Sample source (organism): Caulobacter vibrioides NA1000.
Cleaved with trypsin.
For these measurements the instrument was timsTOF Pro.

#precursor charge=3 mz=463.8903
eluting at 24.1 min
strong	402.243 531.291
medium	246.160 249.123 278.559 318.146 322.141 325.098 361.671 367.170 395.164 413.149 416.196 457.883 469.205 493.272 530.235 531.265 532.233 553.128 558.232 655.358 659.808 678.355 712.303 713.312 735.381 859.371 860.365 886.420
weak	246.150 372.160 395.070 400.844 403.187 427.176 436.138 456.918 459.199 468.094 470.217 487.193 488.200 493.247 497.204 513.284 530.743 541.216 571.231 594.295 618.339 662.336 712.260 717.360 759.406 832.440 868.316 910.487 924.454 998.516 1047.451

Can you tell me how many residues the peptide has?
13 residues in total.

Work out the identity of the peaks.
[(246.160, "y(2) +AR"), (402.243, "y(4) +GV"), (531.291, "y(5) +E"), (678.355, "y(6) +F"), (735.381, "y(7) +G"), (832.440, "y(8) +P"), (659.808, "y(12)²⁺"), (395.164, "b(4)"), (558.232, "b(5) +Y"), (712.303, "b(7) +PG"), (859.371, "b(8) +F"), (513.284, "y(5)-H2O"), (717.360, "y(7)-H2O"), (367.170, "a(4)"), (530.235, "a(5)"), (457.883, "prec-H2O³⁺"), (318.146, "YPG internal"), (487.193, "ADHY internal")]

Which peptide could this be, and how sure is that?
AADHYPGFEGVAR
Assignment confidence: firm, 99%
Could also be: none

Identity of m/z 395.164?
m/z 395.164 is b(4): the first 4 residues (AADH), charge 1+.

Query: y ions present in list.
y2, y4, y5, y6, y7, y8 and y12.

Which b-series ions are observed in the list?
b4, b5, b7 and b8.

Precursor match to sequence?
The m/z calculates to 463.8897, so the error is +1.3 ppm.